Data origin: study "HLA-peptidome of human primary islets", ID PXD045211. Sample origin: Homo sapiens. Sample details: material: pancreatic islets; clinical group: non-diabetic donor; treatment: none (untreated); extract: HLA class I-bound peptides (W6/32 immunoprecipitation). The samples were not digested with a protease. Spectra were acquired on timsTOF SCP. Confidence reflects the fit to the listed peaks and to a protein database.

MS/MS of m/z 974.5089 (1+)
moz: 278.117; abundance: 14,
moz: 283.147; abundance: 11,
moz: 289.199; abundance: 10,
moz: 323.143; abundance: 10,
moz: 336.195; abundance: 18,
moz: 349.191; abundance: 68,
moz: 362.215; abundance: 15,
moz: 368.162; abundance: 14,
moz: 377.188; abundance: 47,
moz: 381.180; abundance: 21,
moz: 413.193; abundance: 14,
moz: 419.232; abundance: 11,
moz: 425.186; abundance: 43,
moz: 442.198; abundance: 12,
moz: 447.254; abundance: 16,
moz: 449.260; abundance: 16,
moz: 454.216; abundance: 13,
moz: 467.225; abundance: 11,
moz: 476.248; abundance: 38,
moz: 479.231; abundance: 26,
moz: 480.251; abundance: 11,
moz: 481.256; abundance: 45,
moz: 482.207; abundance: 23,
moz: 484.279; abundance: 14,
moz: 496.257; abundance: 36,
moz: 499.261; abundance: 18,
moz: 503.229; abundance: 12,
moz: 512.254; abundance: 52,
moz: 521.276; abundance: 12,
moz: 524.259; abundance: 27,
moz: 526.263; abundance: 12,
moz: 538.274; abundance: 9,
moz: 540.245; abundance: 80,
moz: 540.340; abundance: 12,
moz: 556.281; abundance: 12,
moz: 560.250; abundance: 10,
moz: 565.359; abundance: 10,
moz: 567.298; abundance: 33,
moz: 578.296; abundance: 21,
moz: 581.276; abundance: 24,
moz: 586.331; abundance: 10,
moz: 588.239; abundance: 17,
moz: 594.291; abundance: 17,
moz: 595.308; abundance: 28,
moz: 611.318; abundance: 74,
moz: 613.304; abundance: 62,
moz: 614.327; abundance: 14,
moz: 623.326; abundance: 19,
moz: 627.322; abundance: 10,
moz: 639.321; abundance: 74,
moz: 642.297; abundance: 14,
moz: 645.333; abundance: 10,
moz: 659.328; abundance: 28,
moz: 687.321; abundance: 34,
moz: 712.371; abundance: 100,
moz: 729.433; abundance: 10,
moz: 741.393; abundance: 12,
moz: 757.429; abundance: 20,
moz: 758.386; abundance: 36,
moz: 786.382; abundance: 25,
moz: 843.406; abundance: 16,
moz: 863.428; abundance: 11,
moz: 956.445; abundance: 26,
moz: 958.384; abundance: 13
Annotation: 336.20 = y(3) | 499.26 = y(4) | 556.28 = y(5) | 613.30 = y(6) | 712.37 = y(7) | 362.22 = b(3) | 419.23 = b(4) | 476.25 = b(5) | 639.32 = b(6) | 786.38 = b(7) | 843.41 = b(8) | 481.26 = y(4)-18 | 611.32 = a(6) | 758.39 = a(7) | 278.12 = internal-GGY | 368.16 = internal-GYF | 377.19 = internal-VGGY | 425.19 = internal-GGYF
Peptide call: YVVGGYFGI
Posterior probability: 0.99
Elemental formula: C49H67N9O12
Monoisotopic mass: 973.4909 Da
Intensity explained: 42%
Backbone bonds with an ion: 7 of 8
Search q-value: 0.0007
From protein: Ectoderm-neural cortex protein 1 (ENC1, O14682)
Position in protein: 541-549
Observed mass: 973.502 Da
Order not shown by the fragments: Y1-V2